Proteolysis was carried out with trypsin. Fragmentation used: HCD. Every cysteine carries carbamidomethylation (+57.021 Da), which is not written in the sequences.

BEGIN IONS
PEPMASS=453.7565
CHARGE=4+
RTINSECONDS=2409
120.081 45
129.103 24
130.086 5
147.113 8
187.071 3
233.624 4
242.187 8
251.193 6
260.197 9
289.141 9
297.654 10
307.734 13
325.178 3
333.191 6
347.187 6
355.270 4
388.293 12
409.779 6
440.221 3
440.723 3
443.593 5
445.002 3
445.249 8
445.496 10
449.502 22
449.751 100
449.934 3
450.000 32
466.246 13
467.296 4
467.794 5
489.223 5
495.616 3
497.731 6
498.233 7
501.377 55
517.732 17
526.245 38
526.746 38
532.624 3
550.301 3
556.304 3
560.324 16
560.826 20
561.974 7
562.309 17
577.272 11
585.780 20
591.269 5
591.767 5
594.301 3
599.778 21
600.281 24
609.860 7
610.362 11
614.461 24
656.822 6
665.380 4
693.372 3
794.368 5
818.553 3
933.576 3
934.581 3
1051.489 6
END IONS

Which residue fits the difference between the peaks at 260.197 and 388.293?
Observed 128.096, residue mass 128.095, matched to lysine (K).

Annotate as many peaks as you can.
501.377 y_4, 120.081 imm F, 526.746 b_10^2 M+1, 526.245 b_10^2, 600.281 b_11^2 M+1, 129.103 y_1-H2O, 614.461 y_5, 449.502 precursor-NH3^4, 599.778 b_11^2, 560.826 y_10^2 M+1, 517.732 b_10-NH3^2, 560.324 y_10^2, 307.734 y_5^2, 466.246 b_4, 388.293 y_3, 577.272 b_5-NH3, 297.654 b_5^2, 260.197 y_2, 289.141 b_5-NH3^2, 242.187 y_2-H2O, 147.113 y_1, 561.974 y_15^3, 609.860 y_11^2, 498.233 b_9^2 M+1, 251.193 y_4^2, 1051.489 b_10, 497.731 b_9^2, 347.187 b_6^2, 409.779 y_7^2, 591.767 b_11-NH3^2 M+1, 489.223 b_9-NH3^2, 591.269 b_11-NH3^2, 130.086 y_1-NH3, 467.794 y_8^2 M+1, 467.296 y_8^2, 355.270 LLK internal, 665.380 y_12-NH3^2, 233.624 b_4^2, 818.553 y_7, 440.723 b_8^2 M+1, 187.071 GE internal, 693.372 b_6, 934.581 y_8 M+1, 594.301 b_5, 440.221 b_8^2, 933.576 y_8

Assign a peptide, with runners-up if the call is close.
1. KAEHQVGEDGFLLKIK - secure

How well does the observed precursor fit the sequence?
The mass error is +1.5 ppm, as the calculated m/z is 453.7558.

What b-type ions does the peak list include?
b4, b5, b6, b8, b9, b10 and b11.

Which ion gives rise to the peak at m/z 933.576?
The peak at m/z 933.576 belongs to y_8, i.e. the last 8 residues (DGFLLKIK), charge 1+.